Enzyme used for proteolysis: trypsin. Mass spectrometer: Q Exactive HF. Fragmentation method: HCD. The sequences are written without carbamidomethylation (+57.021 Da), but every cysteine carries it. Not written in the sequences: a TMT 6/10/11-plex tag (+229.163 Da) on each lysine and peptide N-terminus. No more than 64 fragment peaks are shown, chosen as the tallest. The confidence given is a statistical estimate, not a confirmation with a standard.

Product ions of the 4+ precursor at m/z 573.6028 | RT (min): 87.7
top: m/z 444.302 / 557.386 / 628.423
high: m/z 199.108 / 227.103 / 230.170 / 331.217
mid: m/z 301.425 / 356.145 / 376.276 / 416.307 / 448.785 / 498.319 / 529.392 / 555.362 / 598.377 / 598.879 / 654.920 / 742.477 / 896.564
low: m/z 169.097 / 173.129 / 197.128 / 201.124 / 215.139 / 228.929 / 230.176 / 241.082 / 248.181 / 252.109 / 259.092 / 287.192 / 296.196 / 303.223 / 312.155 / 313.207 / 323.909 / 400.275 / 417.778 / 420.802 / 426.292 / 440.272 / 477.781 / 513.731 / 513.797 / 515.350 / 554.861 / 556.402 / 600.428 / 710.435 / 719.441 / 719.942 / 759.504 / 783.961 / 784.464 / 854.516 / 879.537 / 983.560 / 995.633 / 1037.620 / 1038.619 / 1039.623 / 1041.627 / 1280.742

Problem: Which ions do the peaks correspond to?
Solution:
169.097,int AP
173.129,int LS-CO
199.108,int PE-CO
201.124,int LS
227.103,int PE
230.170,tag ion
241.082,int EE-H2O
252.109,int HN
259.092,int EE
303.223,a1
331.217,b1
356.145,int PEE
376.276,y1
416.307,a2
426.292,b2-H2O
440.272,y5-NH3++
444.302,b2
448.785,y5++
498.319,y6++
515.350,y2-NH3
529.392,a3
554.861,y7++
557.386,b3
598.377,y8++
598.879,y8++ isotope
600.428,a4
628.423,b4
654.920,y9++
710.435,y10-H2O++
719.441,y10++
742.477,y4-NH3
759.504,y4
783.961,y11++
784.464,y11++ isotope
854.516,b6
879.537,y5-NH3
896.564,y5
983.560,b7
995.633,y6

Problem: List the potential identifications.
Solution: TLIAPEELSLVHNLRK - 99%